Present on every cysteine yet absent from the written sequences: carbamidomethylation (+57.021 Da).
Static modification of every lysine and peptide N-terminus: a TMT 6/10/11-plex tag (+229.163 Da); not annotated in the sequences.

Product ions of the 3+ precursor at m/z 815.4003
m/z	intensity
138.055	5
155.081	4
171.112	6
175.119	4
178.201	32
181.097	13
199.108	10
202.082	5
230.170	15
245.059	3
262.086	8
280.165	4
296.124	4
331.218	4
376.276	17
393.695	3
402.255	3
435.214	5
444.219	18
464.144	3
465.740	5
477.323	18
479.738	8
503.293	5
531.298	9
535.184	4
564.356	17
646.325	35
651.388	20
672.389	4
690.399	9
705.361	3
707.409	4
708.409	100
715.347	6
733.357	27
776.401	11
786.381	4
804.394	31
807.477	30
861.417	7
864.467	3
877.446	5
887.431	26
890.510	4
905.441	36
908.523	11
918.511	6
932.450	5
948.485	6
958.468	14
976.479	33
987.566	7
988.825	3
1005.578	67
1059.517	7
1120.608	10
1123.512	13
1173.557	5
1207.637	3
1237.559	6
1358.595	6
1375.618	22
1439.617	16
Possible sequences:
#1 TAEDSATAM[Oxidation]NSDPTVGSSTK | almost certain, 99%
Mods: oxidation on M9; Calculated mass: 2443.1790 Da; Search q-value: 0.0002; Protein match: RNA-binding protein 47 (Rbm47, Q91WT8); Protein's organism: Mus musculus; Precursor neutral mass: 2443.179 Da; Residues whose order the peaks leave open: none
Peak labels:
171.11  int. PT-CO
181.10  int. PT-H2O
199.11  int. PT
202.08  int. NS
230.17  tag ion
262.09  int. M[Oxidation]N
331.22  b1
376.28  y1
402.26  b2
464.14  int. M[Oxidation]NSD
477.32  y2
503.29  y8++
531.30  b3
564.36  y3
646.33  b4
651.39  y4
690.40  y5-H2O
705.36  a5
708.41  y5
715.35  b5-H2O
733.36  b5
776.40  a6
786.38  b6-H2O
804.39  b6
807.48  y6
877.45  a7
887.43  b7-H2O
890.51  y7-H2O
905.44  b7
908.52  y7
948.49  a8
958.47  b8-H2O
976.48  b8
987.57  y8-H2O
1005.58  y8
1059.52  b9-CH4SO
1120.61  y9
1123.51  b9
1173.56  b10-CH4SO
1207.64  y10
1237.56  b10
1375.62  b12-CH4SO
1439.62  b12

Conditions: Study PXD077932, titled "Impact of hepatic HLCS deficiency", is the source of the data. The origin of the sample is Mus musculus. Conditions of this sample: run type: fraction series; material: liver; genotype: Hlcs floxed; time: 24 h fasted; tmt mix: eGFP-injected control and iCre-injected Hlcs liver knockout; fraction: 12. The digestion used trypsin. Acquired on Orbitrap Fusion Lumos with HCD.